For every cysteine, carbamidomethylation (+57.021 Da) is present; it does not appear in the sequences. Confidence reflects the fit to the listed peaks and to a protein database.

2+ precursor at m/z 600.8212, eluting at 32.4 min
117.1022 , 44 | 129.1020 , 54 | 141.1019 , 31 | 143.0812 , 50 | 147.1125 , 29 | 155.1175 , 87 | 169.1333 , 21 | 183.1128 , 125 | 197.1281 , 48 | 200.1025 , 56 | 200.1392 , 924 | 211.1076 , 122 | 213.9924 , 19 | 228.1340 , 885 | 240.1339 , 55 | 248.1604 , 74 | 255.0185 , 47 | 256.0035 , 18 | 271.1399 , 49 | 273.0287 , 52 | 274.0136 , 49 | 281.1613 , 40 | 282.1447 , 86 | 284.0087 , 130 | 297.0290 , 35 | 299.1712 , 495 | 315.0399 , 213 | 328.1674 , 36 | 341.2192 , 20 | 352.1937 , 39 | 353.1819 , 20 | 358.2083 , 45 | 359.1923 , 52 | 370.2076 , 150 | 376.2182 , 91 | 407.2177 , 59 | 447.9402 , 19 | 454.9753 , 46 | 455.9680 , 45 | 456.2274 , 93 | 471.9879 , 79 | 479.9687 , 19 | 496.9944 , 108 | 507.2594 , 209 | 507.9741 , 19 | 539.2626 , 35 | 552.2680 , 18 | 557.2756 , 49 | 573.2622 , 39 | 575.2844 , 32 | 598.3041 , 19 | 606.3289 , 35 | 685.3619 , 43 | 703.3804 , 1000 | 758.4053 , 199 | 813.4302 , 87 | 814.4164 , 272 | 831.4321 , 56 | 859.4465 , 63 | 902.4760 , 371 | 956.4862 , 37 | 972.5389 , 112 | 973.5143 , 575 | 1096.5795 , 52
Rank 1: NLAAQPVMQTK
Posterior probability: 0.99
Modifications: none
Explained intensity: 77%
Precursor neutral mass: 1199.628 Da
Peak annotations:
147.1125 → y1
248.1604 → y2
376.2182 → y3
507.2594 → y4
606.3289 → y5
703.3804 → y6
352.1937 → y6²⁺
831.4321 → y7
902.4760 → y8
973.5143 → y9
228.1340 → b2
299.1712 → b3
370.2076 → b4
129.1020 → y1-H2O
358.2083 → y3-H2O
359.1923 → y3-NH3
813.4302 → y7-H2O
814.4164 → y7-NH3
407.2177 → y7-H2O²⁺
956.4862 → y9-NH3
211.1076 → b2-NH3
281.1613 → b3-H2O
282.1447 → b3-NH3
353.1819 → b4-NH3
200.1392 → a2
143.0812 → int. AA
169.1333 → int. PV-CO
197.1281 → int. PV
200.1025 → int. AQ
271.1399 → int. AAQ
328.1674 → int. PVM
456.2274 → int. QPVM
557.2756 → int. PVMQT

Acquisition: The biological source of the sample is Homo sapiens. Fragmented by HCD.